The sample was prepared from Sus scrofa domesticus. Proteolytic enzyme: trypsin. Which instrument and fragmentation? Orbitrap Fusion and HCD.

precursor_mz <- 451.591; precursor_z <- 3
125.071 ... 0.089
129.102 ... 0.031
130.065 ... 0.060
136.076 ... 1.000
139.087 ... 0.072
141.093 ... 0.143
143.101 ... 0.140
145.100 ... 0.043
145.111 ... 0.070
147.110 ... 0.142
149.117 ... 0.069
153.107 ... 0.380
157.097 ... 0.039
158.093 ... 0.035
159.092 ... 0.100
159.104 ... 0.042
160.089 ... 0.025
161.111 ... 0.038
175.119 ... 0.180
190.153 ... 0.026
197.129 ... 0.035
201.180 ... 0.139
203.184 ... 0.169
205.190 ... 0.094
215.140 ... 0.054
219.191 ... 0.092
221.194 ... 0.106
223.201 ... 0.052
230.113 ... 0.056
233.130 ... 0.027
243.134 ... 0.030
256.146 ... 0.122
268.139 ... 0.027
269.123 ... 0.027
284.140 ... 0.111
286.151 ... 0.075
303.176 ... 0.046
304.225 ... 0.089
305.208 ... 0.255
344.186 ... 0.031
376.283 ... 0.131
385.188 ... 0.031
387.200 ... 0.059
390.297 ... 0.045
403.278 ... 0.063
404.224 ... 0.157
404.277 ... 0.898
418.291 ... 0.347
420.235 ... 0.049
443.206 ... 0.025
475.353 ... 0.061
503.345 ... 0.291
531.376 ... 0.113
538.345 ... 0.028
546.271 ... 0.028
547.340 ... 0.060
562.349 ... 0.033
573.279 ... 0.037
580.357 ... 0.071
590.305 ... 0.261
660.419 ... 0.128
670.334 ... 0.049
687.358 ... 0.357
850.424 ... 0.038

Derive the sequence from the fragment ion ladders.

Charge 3+ and m/z 451.591 put the neutral mass of the precursor at 1351.751 Da.

y-ion series, C-terminus onward, starting at 19.018 (water plus a proton):
y1 175.119: +156.101 = R
y2 303.176: +128.057 = Q
y3 404.224: +101.048 = T
y4 590.305: +186.081 = W
y5 687.358: +97.053 = P
y6 850.424: +163.066 = Y
Final y -> MH+: 502.33 = a gap consistent with V + V, after taking off the terminal +304.21

b series, read from the N-terminus, starting from a proton (1.007):
b1 404.277: +403.270 = V with the terminal +304.21
b2 503.345: +99.068 = V

Peptide: [iTRAQ8plex]-VVYPWTQR | calculated mass: 1351.756 Da.

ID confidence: almost certain
Explained peaks:
imm. Y: 136.076
y1-NH3: 158.093
imm. W: 159.092
y1: 175.119
int(TQ): 230.113
int(PW-CO): 256.146
int(PW): 284.140
y2-NH3: 286.151
y2: 303.176
y5++: 344.186
a1: 376.283
int(PWT): 385.188
y3-NH3: 387.200
y3: 404.224
b1: 404.277
a2: 475.353
b2: 503.345
int(VYPW): 546.271
y4-NH3: 573.279
y4: 590.305
y5-NH3: 670.334
y5: 687.358
y6: 850.424